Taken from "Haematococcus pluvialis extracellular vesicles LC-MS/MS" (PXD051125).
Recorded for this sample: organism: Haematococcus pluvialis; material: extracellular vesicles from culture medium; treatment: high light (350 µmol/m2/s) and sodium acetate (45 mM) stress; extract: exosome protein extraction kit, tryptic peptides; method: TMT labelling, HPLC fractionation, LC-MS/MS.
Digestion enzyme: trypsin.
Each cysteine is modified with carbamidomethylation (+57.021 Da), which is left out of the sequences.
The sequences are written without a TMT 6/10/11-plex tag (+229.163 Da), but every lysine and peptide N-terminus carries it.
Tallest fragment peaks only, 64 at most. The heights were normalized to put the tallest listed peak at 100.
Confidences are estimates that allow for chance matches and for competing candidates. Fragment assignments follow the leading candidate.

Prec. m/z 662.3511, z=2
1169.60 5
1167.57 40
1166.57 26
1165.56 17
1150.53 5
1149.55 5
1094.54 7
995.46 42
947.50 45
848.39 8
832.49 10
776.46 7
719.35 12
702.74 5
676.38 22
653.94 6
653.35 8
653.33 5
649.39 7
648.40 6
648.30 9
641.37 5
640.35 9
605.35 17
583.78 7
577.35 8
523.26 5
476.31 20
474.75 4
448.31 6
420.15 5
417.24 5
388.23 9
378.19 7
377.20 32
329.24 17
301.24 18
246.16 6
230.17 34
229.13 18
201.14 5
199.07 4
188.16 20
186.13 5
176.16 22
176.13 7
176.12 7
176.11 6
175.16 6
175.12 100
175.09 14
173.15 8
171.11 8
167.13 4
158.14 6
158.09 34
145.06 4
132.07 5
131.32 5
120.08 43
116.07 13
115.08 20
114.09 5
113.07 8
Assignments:
| m/z | ion |
|---|---|
| 175.12 | y1 |
| 947.50 | b7 |
| 120.08 | immonium F |
| 995.46 | y9 |
| 158.09 | y1-17 |
| 230.17 | whole tag |
| 377.20 | y3 |
| 676.38 | b4 |
| 476.31 | b2 |
| 301.24 | a1 |
| 229.13 | y2-17 |
| 605.35 | b3 |
| 329.24 | b1 |
| 719.35 | y7 |
| 832.49 | b6 |
| 648.30 | y6 |
| 577.35 | a3 |
| 653.35 | parent-18^2 |
| 848.39 | y8 |
| 171.11 | internal AV |
| 246.16 | y2 |
| 448.31 | a2 |
| 648.40 | a4 |
Best match: VFEAVGDMAR
Posterior probability: 0.99
Not ruled out: none close
Modifications: only the fixed ones | Intensity explained: 59% | Measured neutral mass: 1322.688 Da | Order not fixed by the main ion series: V5-G6